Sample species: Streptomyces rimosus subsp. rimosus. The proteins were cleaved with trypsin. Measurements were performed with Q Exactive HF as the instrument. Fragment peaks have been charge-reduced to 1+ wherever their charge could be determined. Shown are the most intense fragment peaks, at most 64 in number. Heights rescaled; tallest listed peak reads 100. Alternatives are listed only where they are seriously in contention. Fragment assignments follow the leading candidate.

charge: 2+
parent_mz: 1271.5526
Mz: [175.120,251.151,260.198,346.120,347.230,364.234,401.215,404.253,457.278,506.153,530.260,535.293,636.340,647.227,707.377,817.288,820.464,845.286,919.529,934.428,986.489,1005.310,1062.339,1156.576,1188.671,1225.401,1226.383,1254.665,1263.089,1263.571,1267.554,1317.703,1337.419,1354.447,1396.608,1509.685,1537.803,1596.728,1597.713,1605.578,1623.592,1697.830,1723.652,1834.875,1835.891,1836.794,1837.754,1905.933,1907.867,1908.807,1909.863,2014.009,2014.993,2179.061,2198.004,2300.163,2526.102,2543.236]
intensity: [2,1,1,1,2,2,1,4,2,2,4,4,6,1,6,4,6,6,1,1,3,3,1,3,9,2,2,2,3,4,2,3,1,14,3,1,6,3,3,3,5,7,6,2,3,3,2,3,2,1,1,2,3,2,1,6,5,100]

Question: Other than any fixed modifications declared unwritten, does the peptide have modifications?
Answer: Yes - carbamidomethylation on C1, carbamidomethylation on C4 and carbamidomethylation on C8.

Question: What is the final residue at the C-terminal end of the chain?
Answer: K = lysine.

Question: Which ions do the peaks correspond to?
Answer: 260.198 y2 +LK; 347.230 y3 +S; 404.253 y4 +G; 535.293 y5 +M; 636.340 y6 +T; 707.377 y7 +A; 820.464 y8 +L; 919.529 y9 +V; 1188.671 y12 +PTA; 1317.703 y13 +E; 1537.803 y15 +GY; 1697.830 y16 +C[Carbamidomethyl]; 1834.875 y17 +H; 1905.933 y18 +A; 346.120 b3 +C[Carbamidomethyl]AN; 506.153 b4 +C[Carbamidomethyl]; 845.286 b7 +MAH; 1005.310 b8 +C[Carbamidomethyl]; 1062.339 b9 +G; 1225.401 b10 +Y; 1354.447 b11 +E; 1623.592 b14 +PTA; 1337.419 b11-NH3; 1605.578 b14-H2O; 817.288 a7; 1835.891 y17 13C

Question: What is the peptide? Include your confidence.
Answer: C[Carbamidomethyl]ANC[Carbamidomethyl]MAHC[Carbamidomethyl]GYEPTAVLATMGSLK, probability 0.99